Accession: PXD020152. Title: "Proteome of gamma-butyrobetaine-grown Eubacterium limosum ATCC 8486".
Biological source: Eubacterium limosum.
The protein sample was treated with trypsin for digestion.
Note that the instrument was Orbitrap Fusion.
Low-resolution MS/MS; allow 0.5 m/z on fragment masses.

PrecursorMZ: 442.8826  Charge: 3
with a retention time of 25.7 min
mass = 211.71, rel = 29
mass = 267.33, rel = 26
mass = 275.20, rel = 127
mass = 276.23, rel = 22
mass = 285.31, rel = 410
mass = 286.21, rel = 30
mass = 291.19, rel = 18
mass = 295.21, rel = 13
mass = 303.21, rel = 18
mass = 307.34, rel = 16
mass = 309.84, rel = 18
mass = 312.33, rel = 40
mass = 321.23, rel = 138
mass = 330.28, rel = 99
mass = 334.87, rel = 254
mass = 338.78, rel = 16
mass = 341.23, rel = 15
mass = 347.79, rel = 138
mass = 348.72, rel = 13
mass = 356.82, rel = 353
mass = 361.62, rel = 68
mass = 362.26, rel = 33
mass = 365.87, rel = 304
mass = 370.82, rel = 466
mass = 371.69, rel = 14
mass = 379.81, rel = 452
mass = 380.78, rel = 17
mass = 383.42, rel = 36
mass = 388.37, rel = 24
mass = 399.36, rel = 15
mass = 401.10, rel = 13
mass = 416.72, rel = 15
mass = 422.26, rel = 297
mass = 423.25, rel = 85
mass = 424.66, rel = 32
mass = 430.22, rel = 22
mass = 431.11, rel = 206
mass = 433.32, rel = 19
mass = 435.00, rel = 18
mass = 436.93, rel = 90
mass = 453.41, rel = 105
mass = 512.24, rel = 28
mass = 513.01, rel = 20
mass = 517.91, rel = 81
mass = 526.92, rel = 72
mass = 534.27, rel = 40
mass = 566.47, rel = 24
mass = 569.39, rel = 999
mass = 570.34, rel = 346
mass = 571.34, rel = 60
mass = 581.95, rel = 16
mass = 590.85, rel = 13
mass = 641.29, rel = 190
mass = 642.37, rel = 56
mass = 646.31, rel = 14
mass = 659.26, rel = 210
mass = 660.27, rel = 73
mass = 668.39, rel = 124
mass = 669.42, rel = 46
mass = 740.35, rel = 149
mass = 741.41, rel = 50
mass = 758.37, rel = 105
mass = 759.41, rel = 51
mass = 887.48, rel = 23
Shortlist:
#1 EREDEVFFGAK | very high, 99%
Residues the ladder does not order: E1-R2, E3-E5, G9-K11
Explained peaks: 569.39 is y5 | 370.82 is b6-18^2 | 379.81 is b6^2 | 285.31 is y5^2 | 570.34 is y5+i | 422.26 is y4 | 334.87 is y6^2 | 659.26 is b5 | 641.29 is b5-18 | 740.35 is b6-18 | 321.23 is b5-18^2 | 275.20 is y3 | 668.39 is y6 | 453.41 is b7^2 | 758.37 is b6 | 330.28 is b5^2 | 436.93 is parent-18^3 | 423.25 is y4+i | 517.91 is b8-18^2 | 660.27 is b5+i | 526.92 is b8^2 | 642.37 is b5-18+i | 759.41 is b6+i | 741.41 is b6-18+i | 669.42 is y6+i | 286.21 is b2 | 211.71 is y4^2 | 887.48 is b7-18